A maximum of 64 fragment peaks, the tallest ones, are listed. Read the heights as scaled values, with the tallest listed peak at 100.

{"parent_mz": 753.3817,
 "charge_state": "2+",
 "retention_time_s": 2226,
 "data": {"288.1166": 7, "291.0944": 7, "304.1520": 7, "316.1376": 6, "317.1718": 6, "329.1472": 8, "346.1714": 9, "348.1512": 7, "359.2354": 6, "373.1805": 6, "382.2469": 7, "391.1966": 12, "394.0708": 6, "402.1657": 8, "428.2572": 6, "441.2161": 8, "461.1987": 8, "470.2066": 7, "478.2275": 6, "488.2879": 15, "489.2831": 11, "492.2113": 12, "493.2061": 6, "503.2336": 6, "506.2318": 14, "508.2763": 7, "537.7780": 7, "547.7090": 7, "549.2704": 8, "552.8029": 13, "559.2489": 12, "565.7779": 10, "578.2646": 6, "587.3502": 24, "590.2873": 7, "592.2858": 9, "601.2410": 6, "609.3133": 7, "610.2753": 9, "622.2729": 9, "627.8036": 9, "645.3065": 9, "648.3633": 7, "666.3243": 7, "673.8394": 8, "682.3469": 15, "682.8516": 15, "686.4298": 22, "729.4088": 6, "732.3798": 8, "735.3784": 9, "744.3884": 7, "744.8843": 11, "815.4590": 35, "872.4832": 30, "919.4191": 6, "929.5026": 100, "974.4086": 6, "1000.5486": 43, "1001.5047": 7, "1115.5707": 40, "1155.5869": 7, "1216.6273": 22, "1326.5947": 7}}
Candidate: AAFTDAGGEVVEAIR 0.99
Theoretical neutral mass: 1504.7522 Da
Explained intensity: 58%
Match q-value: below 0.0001
Protein's organism: Brucella abortus
Stretches of unproven order: A13-R15
Identified fragments:
  359.24 y3
  488.29 y4
  587.35 y5
  686.43 y6
  815.46 y7
  872.48 y8
  929.50 y9
  1000.55 y10
  1115.57 y11
  1216.63 y12
  682.35 y13(2+)
  391.20 b4
  506.23 b5
  919.42 b10
  673.84 y13-NH3(2+)
  373.18 b4-H2O
  559.25 b6-H2O
  478.23 a5
  744.39 precursor-H2O(2+)
  744.88 precursor-NH3(2+)
  682.85 y13(2+)+i

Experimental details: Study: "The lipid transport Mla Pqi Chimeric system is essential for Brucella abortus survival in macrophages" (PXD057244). The material is from Brucella abortus. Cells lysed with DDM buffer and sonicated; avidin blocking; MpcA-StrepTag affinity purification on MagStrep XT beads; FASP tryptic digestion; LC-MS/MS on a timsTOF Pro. Sample conditions: material: cell lysate; extract: Strep-tag affinity pull-down of MpcA (MagStrep XT beads). Digestion of the proteins employed trypsin. Instrument used: timsTOF Pro.